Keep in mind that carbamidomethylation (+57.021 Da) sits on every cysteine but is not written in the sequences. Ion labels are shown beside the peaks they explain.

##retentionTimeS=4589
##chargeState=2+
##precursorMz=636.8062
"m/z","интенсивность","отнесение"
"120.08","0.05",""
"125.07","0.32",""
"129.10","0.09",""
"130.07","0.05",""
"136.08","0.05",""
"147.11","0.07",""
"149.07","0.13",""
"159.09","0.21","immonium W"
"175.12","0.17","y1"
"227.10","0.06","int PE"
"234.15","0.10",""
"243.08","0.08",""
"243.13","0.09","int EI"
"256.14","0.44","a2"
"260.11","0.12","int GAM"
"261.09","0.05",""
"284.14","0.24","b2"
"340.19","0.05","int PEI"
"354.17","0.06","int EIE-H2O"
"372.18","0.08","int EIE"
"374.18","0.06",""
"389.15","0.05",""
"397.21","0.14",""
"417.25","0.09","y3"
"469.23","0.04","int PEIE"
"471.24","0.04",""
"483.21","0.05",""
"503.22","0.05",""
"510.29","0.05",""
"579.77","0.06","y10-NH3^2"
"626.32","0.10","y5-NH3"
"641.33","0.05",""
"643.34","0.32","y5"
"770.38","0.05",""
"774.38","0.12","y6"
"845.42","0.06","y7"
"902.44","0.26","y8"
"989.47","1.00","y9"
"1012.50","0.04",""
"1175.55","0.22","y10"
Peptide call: PWSGAMPEIER
How sure: very strong
Alternative assignments: none in contention
Formula: C56H85N15O17S; Calculated monoisotopic mass: 1271.5969 Da; Precursor error: +0.8 ppm; Intensity explained: 71%; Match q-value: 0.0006; Protein: R-phenyllactate dehydratase, medium subunit (fldB, D5RC20); Location: 360-370; Species: Fusobacterium nucleatum; Precursor neutral mass: 1271.598 Da

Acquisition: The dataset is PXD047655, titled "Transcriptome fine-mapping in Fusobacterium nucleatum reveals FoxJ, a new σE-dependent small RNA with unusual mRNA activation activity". Source species: Fusobacterium nucleatum subsp. nucleatum ATCC 23726. The peptides come from proteins digested with trypsin. For these measurements the instrument was Orbitrap Fusion and fragmentation was done by HCD.